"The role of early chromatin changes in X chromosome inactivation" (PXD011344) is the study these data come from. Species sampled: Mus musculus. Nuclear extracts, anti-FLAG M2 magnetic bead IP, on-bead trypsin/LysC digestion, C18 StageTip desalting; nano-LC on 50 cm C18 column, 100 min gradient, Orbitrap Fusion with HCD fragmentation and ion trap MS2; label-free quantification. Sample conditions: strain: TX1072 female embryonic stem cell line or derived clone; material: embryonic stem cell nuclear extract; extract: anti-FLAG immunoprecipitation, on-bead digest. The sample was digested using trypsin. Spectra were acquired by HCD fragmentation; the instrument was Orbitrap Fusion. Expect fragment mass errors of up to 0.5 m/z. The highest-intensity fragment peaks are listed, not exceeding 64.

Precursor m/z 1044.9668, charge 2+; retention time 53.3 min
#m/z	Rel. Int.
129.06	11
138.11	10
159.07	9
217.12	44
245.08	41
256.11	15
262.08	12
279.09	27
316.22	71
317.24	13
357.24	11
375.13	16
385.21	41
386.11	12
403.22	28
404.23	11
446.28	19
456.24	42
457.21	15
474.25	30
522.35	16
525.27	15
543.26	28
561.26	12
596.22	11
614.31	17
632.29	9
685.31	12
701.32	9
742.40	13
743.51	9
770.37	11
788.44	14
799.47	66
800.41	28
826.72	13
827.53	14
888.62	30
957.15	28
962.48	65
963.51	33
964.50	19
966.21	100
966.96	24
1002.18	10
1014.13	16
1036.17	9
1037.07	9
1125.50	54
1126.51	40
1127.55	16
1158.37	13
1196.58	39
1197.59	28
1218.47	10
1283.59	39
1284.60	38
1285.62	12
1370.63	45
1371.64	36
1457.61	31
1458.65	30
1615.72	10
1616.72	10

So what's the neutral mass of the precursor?
M = (m/z − 1.00728) × 2 = 2087.919 Da.

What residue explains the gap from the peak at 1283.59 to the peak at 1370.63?
Delta = 87.04; match: serine (S) (residue mass 87.03).

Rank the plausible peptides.
SAPFASASSSAYYGGYSRPY (high)

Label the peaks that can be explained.
y2 +PY: 279.09
y4 +SR: 522.35
y5 +Y: 685.31
y6 +G: 742.40
y7 +G: 799.47
y8 +Y: 962.48
y9 +Y: 1125.50
y10 +A: 1196.58
y11 +S: 1283.59
y12 +S: 1370.63
y13 +S: 1457.61
y15 +SA: 1615.72
y18++ +PFA: 966.21
b2 +SA: 159.07
b3 +P: 256.11
b4 +F: 403.22
b5 +A: 474.25
b6 +S: 561.26
b7 +A: 632.29
b11: 964.50
b12 +Y: 1127.55
y2-NH3: 262.08
b4-H2O: 385.21
b5-H2O: 456.24
b6-H2O: 543.26
b7-H2O: 614.31
b8-H2O: 701.32
b9-H2O: 788.44
a4: 375.13
a5: 446.28
p-H2O++: 1036.17
b4-H2O isotope: 386.11
b4 isotope: 404.23
b5-H2O isotope: 457.21
y7 isotope: 800.41
y8 isotope: 963.51
y9 isotope: 1126.51
y10 isotope: 1197.59
y11 isotope: 1284.60
y12 isotope: 1371.64
y13 isotope: 1458.65
y15 isotope: 1616.72